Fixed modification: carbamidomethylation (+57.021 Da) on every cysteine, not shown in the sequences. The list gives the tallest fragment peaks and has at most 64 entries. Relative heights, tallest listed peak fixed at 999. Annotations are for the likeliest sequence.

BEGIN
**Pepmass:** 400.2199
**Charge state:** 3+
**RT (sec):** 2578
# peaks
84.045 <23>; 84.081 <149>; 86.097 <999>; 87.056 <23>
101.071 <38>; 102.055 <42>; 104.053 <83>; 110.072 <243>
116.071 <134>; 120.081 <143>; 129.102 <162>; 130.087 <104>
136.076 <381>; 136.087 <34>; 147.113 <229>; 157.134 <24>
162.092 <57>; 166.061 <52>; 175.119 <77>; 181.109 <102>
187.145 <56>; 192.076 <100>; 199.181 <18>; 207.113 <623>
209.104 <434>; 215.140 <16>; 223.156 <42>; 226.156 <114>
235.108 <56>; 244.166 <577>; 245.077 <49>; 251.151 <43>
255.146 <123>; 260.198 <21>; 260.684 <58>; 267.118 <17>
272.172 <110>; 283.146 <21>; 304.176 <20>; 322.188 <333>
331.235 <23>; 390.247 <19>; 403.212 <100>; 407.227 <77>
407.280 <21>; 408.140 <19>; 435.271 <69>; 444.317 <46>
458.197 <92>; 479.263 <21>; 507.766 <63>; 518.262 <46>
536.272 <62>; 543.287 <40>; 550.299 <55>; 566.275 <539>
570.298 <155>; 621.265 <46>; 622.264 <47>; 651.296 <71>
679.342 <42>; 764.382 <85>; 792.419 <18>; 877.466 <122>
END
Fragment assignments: 147.113 [y1 +K], 244.166 [y2 +P], 407.227 [y3 +Y], 536.272 [y4 +E], 651.296 [y5 +D], 764.382 [y6 +L], 877.466 [y7 +L], 507.766 [y8^2 +H], 543.287 [y9^2 +A], 322.188 [b3 +IAH], 435.271 [b4 +L], 792.419 [b7 +LDE], 129.102 [y1-18], 130.087 [y1-17], 226.156 [y2-18], 518.262 [y4-18], 304.176 [b3-18], 157.134 [a2], 181.109 [internal-AH-28], 209.104 [internal-AH], 223.156 [internal-HL-28], 245.077 [internal-DE], 251.151 [internal-HL], 408.140 [internal-DEY], 479.263 [internal-HLLD], 84.045 [imm. E-18], 84.081 [imm. K-17], 86.097 [imm. L/I], 102.055 [imm. E], 110.072 [imm. H], 136.076 [imm. Y]
Interpretation: IAHLLDEYPK (confidence 99%)
Modified residues: none | Molecular formula: C56H87N13O16 | Calculated mass: 1197.6394 Da | Precursor mass error: -1.3 ppm | Matched intensity: 61% | Order not shown by the fragments: none
Probable co-eluting peptide: ERGDYMLAIK (3+, m/z 399.21): 260.198 [y2], 331.235 [y3], 444.317 [y4], 458.197 [b4], 621.265 [b5]

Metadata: Sample organism: Dreissena polymorpha. Proteogenomic study of zebra mussel hemolymph combining RNA-seq-derived protein databases with shotgun proteomics to discover immune proteins in hemocytes and plasma. Four hemolymph-derived protein samples were analysed. Cleavage enzyme: trypsin. What were the spectra measured on? Q Exactive.